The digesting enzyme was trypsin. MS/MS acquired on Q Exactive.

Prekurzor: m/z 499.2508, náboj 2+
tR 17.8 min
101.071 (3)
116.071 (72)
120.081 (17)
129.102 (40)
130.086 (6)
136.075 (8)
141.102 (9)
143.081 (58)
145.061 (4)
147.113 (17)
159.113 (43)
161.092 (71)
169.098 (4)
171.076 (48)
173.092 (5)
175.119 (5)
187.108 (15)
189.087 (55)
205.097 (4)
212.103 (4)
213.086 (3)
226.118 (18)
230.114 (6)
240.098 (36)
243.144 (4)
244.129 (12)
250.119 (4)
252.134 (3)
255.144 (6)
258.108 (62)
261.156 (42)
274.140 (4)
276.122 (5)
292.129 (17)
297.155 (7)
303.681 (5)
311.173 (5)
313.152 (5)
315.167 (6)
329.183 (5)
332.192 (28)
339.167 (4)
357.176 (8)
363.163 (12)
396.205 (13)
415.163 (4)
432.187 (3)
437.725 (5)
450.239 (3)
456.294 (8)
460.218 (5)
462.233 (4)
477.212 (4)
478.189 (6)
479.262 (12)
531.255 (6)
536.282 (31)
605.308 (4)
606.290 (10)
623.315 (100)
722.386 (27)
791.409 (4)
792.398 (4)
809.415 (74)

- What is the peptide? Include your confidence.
  STSVSGFANK
Confidence: 0.99

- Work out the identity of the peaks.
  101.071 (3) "?"
116.071 (72) "?"
120.081 (17) "imm F"
129.102 (40) "y1-H2O"
130.086 (6) "y1-NH3"
136.075 (8) "?"
141.102 (9) "?"
143.081 (58) "?"
145.061 (4) "int. SG"
147.113 (17) "y1"
159.113 (43) "int. SV-CO"
161.092 (71) "a2"
169.098 (4) "int. SV-H2O"
171.076 (48) "b2-H2O"
173.092 (5) "?"
175.119 (5) "?"
187.108 (15) "int. SV"
189.087 (55) "b2"
205.097 (4) "int. GF"
212.103 (4) "?"
213.086 (3) "?"
226.118 (18) "?"
230.114 (6) "?"
240.098 (36) "?"
243.144 (4) "y2-H2O"
244.129 (12) "y2-NH3"
250.119 (4) "?"
252.134 (3) "?"
255.144 (6) "?"
258.108 (62) "b3-H2O"
261.156 (42) "y2"
274.140 (4) "int. SVS"
276.122 (5) "b3"
292.129 (17) "int. SGF"
297.155 (7) "?"
303.681 (5) "?"
311.173 (5) "?"
313.152 (5) "?"
315.167 (6) "y3-NH3"
329.183 (5) "?"
332.192 (28) "y3"
339.167 (4) "?"
357.176 (8) "b4-H2O"
363.163 (12) "?"
396.205 (13) "y8-H2O++"
415.163 (4) "?"
432.187 (3) "?"
437.725 (5) "?"
450.239 (3) "?"
456.294 (8) "?"
460.218 (5) "?"
462.233 (4) "y4-NH3"
477.212 (4) "?"
478.189 (6) "?"
479.262 (12) "y4"
531.255 (6) "?"
536.282 (31) "y5"
605.308 (4) "y6-H2O"
606.290 (10) "y6-NH3"
623.315 (100) "y6"
722.386 (27) "y7"
791.409 (4) "y8-H2O"
792.398 (4) "?"
809.415 (74) "y8"

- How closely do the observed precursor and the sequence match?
  m/z calculated: 499.2511. Resulting error: -0.6 ppm.

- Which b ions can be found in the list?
  b2 and b3.

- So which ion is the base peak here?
  m/z 623.315, ion y6, the last 6 residues (SGFANK), charge 1+.

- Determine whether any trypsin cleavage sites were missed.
  None present.